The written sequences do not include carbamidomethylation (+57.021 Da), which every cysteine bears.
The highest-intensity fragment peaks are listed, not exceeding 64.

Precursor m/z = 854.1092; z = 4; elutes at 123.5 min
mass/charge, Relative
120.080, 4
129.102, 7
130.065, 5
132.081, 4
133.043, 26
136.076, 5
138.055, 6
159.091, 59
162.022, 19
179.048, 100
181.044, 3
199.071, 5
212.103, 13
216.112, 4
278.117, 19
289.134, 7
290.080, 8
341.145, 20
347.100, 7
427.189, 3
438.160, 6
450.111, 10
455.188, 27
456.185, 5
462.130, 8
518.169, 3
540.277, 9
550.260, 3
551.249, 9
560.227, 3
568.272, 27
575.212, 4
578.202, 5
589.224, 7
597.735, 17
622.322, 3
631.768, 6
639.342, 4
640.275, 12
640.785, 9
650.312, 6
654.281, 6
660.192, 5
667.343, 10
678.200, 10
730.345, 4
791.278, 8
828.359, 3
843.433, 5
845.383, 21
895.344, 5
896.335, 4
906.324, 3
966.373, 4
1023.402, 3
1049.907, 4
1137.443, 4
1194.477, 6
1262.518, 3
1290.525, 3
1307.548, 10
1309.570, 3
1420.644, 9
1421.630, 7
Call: CECKPGYAGNGIICGEDTDLDGWPNENLVC (very likely, 90%)
Modifications: only the fixed ones
Precursor error: -0.8 ppm
Cleavages seen: 13 of 29
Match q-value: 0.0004
Organism: Homo sapiens
Cleavage: one end was not made by the enzyme
Order not fixed by the main ion series: C1-E2, P5-Y7, C14-W23, P24-L28
Assigned peaks: a(1) (133.04) | Imm-Y (136.08) | Imm-W (159.09) | y(1) (179.05) | PN internal (212.10) | y(2) (278.12) | CK internal (289.13) | b(2) (290.08) | PNE internal (341.15) | CGE internal (347.10) | b(3) (450.11) | PNEN internal (455.19) | DGWP internal (456.19) | CGED internal (462.13) | b(10)-H2O^2 (560.23) | PNENL internal (568.27) | b(4) (578.20) | b(11)-NH3^2 (589.22) | b(11)^2 (597.74) | b(12)^2 (654.28) | PNENLV internal (667.34) | y(7)-NH3 (828.36) | y(7) (845.38) | b(7) (895.34) | b(8) (966.37) | b(9) (1023.40) | b(10) (1137.44) | b(11) (1194.48) | b(12)-NH3 (1290.53) | b(12) (1307.55) | b(13) (1420.64)

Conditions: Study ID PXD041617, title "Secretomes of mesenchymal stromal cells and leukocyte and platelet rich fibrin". Biological source: Homo sapiens. Sample conditions: material: L-PRF conditioned medium; extract: conditioned medium, 3 kDa ultrafiltration. Peptides were generated by digestion with trypsin. The instrument in this experiment was LTQ Orbitrap Elite; ions were fragmented by HCD.